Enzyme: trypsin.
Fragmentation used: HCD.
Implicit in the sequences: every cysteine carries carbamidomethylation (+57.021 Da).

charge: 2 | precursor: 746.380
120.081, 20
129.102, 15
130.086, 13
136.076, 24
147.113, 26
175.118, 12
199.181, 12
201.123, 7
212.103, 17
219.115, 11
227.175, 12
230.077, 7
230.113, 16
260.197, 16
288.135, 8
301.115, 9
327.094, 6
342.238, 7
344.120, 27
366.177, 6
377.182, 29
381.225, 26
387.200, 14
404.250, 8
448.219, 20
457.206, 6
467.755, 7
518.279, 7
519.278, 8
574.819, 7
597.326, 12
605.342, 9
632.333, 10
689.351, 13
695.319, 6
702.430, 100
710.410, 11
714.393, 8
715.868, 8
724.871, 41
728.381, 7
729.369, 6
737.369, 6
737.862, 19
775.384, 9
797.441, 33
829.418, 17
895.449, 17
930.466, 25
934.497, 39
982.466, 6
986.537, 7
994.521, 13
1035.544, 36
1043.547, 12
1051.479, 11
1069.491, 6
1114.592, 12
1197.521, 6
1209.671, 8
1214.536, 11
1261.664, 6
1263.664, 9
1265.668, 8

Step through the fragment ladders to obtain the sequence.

Charge 2+ and m/z 746.380 put the neutral mass of the precursor at 1490.745 Da.

y-ion series, C-terminus onward, starting at 19.018 (water plus a proton):
y1 147.113: +128.095 = K
y2 260.197: +113.084 = L/I
y? 597.326: +337.129 = a gap, left open
y? 710.410: +113.084 = L/I
y? 797.441: +87.031 = S
y? 934.497: +137.056 = H
y? 1035.544: +101.047 = T
y? 1263.664: +228.120 = a gap (could be D + L/I, or E + V, in either order)
Subtract the last y ion from the whole peptide (MH+): 228.09 = a gap (could be M + P, or N + N, in either order)

Take a proton (1.007) as the start and read the b series from the N-terminus:
b? 344.120: +343.113 = a gap, left open
b? 457.206: +113.086 = L/I
b? 695.319: +238.113 = a gap (could be H + T, in either order)
b? 982.466: +287.147 = a gap (could be M + R, in either order)
b? 1069.491: +87.025 = S
From the last b ion up to MH+ less water: 404.25 = a gap, left open

The complement of y 1263.664 lies 115.02 from b 344.120: D
The complement of y 597.326 lies 87.03 from b 982.466: S
The complement of y 260.197 lies 163.07 from b 1069.491: Y

Result: {228.09}DLTHSLSSYLK, incomplete where a mass is shown. Read L as L or I.

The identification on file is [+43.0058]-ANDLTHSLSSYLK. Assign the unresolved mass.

228.09 = [+43.0058]-AN (calculated 228.086)
The peptide's calculated mass is 1490.737 Da.

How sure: 0.99
Identified fragments: y1-H2O (129.102) | y1-NH3 (130.086) | imm Y (136.076) | y1 (147.113) | int(SL) (201.123) | int(ND) (230.077) | y2 (260.197) | b3-NH3 (327.094) | b3 (344.120) | b8++ (448.219) | b4 (457.206) | y8++ (467.755) | y9++ (518.279) | y10++ (574.819) | y5 (597.326) | y11++ (632.333) | y12++ (689.351) | b6 (695.319) | y6 (710.410) | parent-H2O++ (737.369) | parent-NH3++ (737.862) | y7 (797.441) | y8 (934.497) | b9 (982.466) | y9 (1035.544) | b10-H2O (1051.479) | b10 (1069.491) | b11-H2O (1214.536) | y11 (1263.664)